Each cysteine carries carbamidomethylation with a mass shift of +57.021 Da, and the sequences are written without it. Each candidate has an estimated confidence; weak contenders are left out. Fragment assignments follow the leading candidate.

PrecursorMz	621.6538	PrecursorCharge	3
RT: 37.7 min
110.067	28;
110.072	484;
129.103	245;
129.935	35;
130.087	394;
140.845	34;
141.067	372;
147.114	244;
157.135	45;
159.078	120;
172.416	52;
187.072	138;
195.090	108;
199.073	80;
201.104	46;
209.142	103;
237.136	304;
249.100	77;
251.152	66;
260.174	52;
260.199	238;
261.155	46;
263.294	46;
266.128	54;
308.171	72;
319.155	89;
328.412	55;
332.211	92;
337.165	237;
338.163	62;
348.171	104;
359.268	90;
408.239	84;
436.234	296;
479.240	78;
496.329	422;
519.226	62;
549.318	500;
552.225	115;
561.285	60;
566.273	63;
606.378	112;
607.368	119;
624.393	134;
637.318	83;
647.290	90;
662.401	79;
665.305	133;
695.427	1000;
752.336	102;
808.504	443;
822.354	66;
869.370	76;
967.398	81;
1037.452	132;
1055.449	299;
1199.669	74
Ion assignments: y1 = 147.114, y2 = 260.199, y3 = 359.268, y4 = 496.329, y5 = 624.393, y6 = 695.427, y7 = 808.504, b2 = 187.072, b6 = 552.225, b7 = 665.305, b8 = 752.336, b11 = 1055.449, y1-H2O = 129.103, y1-NH3 = 130.087, y5-NH3 = 607.368, b7-H2O = 647.290, b9-NH3 = 822.354, b11-H2O(2+) = 519.226, a2 = 159.078, int GH = 195.090, int HV-CO = 209.142, int HV = 237.136, int HL = 251.152, int QH = 266.128, int AQH = 337.165, int AQHV = 436.234, imm(H) = 110.072
Putative peptide: ADGNGHLSSSELAQHVLK
Certainty: very strong
Lower-ranked matches: none
PTMs: none; Calculated mass: 1861.9282 Da; Mass error: +6.1 ppm; Matched intensity: 68%; Bonds covered: 11 of 17; Organism: Homo sapiens; Measured neutral mass: 1861.940 Da

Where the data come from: The sample is from Homo sapiens. Fragmentation method: HCD.